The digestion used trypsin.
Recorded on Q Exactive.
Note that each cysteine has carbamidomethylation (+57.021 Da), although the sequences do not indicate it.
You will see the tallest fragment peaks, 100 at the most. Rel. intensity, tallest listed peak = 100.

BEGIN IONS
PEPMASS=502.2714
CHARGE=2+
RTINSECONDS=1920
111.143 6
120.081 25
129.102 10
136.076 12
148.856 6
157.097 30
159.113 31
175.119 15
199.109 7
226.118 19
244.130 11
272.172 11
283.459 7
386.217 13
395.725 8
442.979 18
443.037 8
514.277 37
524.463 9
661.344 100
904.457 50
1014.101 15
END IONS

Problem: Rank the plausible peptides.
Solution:
1. VGSVFQNPR [confident]

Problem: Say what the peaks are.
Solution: y1 at 175.119; y2 at 272.172; y3 at 386.217; y4 at 514.277; y5 at 661.344; b2 at 157.097; b3 at 244.130; b3-H2O at 226.118; a2 at 129.102; imm F at 120.081